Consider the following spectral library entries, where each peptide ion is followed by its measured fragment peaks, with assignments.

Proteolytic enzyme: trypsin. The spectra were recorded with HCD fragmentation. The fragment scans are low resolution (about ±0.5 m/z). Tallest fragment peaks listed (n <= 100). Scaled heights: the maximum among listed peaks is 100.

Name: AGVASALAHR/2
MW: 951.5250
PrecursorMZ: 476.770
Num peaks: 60
101.08 1
103.05 1
110.14 4 imm(H)
115.06 2
120.06 2
129.10 6 b2
131.03 2
134.06 2
143.03 2
155.10 2
157.11 3 y1-H2O
158.05 1
160.05 4
161.04 3
171.11 1
175.13 8 y1
176.14 2
177.68 1
178.07 100
178.55 3
179.07 2
180.06 1
181.07 1
183.09 3
209.06 1
210.03 4
212.04 2
228.12 8 b3
229.16 1
248.12 1
252.13 3
264.06 1
266.07 1
269.13 2
270.15 1
271.18 1
272.25 1
284.21 1
295.15 3 y2-NH3
296.09 2
297.05 3
298.12 3
312.27 3 y2
366.22 2
383.26 3 y3
496.36 8 y4
497.34 2 y4+i
567.39 6 y5
568.36 2 y5+i
637.41 2 y6-NH3
654.49 17 y6
655.35 7 y6+i
655.89 2
707.46 2
708.37 3 y7-NH3
709.40 1 y7-NH3+i
725.53 18 y7
726.51 10 y7+i
727.46 1
824.58 1
Certainty: 99%

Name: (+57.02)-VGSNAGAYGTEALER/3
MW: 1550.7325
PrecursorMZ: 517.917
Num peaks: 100
129.15 59 a1
130.09 9
131.10 4
136.10 100 imm(Y)
137.08 14
141.14 5
149.12 7
157.16 4
158.12 5 y1-NH3
159.05 5
160.05 5
167.05 3
169.06 3
175.14 25 y1
176.09 4
178.10 10
185.10 5
186.12 8
201.07 3
203.10 5
207.10 3
210.06 6
214.13 13 b2
215.09 4
221.10 6
231.13 3
243.12 4
243.62 4
269.21 4
270.14 6
272.14 4
273.16 4
281.14 9
285.15 4
287.12 6
299.11 11
301.10 4
302.15 5
304.22 10 y2
312.24 3
313.13 3
314.11 5
330.18 4
341.09 4
345.04 4
352.13 4
359.15 4
379.22 5
387.18 4
397.25 9 b4-H2O
398.24 5
400.26 4 y3-NH3
415.21 16 b4
416.19 5 b4+i
417.25 13 y3
423.21 4
427.24 3
441.27 7
452.19 3
453.21 5
458.21 4
468.25 3
469.18 4
481.25 3
486.29 10 b5
487.31 3 b5+i
488.36 26 y4
489.35 10 y4+i
498.30 5
509.29 4
525.31 4
526.30 13 b6-NH3
527.27 6 b6-NH3+i
543.31 17 b6
544.36 7 b6+i
586.33 3
597.30 7
598.27 4
599.42 6 y5-H2O
600.33 4
614.34 10 b7
615.35 6
617.46 25 y5
618.46 14
619.41 4
718.47 16 y6
719.49 10 y6+i
720.47 3
757.53 17
758.50 13
759.46 4
775.49 43 y7
776.50 34
777.47 9
920.53 8
921.57 8
938.57 5 y8
939.57 6
1048.62 4
1049.56 5
Certainty: 85%